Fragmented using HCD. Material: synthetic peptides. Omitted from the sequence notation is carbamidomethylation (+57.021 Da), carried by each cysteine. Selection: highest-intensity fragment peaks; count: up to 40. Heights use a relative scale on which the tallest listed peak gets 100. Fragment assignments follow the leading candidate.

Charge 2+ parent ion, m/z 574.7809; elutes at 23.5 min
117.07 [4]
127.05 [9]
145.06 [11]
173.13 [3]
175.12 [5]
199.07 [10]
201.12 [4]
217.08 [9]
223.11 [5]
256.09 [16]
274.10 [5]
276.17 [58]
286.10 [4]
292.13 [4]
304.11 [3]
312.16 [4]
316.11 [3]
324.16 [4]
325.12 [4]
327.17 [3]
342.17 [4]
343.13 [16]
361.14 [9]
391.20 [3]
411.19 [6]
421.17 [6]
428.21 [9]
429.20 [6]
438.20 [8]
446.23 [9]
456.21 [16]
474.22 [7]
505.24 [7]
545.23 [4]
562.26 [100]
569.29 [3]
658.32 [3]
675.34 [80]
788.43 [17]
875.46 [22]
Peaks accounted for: y1 +R (175.12), y2 +T (276.17), y3 +D (391.20), y4 +N (505.24), y5 +G (562.26), y6 +I (675.34), y7 +L (788.43), y8 +S (875.46), b2 +GS (145.06), b3 +E (274.10), b4 +S (361.14), b5 +L (474.22), y5-NH3 (545.23), y6-NH3 (658.32), b2-H2O (127.05), b3-H2O (256.09), b4-H2O (343.13), b5-H2O (456.21), b6-H2O (569.29), a2 (117.07), a5 (446.23), internal SL-CO (173.13), internal SE-H2O (199.07), internal SL (201.12), internal SE (217.08), internal SES-H2O (286.10), internal SES (304.11)
Sequence: GSESLIGNDTR
Confidence in the match: near certain
Modifications: none | Calculated mass: 1147.5469 Da | Mass error: +0.3 ppm | Backbone bonds with an ion: 9 of 10 | Neutral mass: 1147.547 Da | Order not shown by the fragments: G1-S2